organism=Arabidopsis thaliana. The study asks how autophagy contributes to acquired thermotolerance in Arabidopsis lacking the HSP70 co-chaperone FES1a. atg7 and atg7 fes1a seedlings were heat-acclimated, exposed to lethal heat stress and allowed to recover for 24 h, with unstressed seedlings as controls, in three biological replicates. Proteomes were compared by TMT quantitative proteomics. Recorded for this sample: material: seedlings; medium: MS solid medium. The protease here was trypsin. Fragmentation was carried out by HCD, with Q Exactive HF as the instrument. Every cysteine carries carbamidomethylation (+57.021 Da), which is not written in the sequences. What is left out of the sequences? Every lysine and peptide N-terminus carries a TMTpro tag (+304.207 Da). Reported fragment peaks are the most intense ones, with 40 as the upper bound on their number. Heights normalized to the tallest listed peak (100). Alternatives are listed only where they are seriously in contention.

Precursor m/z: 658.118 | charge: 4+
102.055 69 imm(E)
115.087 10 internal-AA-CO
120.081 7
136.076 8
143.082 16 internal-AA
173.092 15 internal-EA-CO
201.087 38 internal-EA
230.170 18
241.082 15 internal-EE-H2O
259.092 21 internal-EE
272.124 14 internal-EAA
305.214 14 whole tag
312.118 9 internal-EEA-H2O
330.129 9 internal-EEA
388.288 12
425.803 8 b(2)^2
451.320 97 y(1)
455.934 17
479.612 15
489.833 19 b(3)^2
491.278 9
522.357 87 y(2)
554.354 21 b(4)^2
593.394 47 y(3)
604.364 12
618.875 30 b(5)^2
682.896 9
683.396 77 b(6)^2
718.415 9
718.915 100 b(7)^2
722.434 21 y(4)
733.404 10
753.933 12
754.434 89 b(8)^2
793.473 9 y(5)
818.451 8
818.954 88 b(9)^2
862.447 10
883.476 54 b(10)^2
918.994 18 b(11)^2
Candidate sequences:
1. KLQEEEAAEEAAEAAK: high, 99%
Modified residues: only the fixed ones; Theoretical neutral mass: 2628.4428 Da; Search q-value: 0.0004; Observed mass: 2628.443 Da; Order not shown by the fragments: K1-L2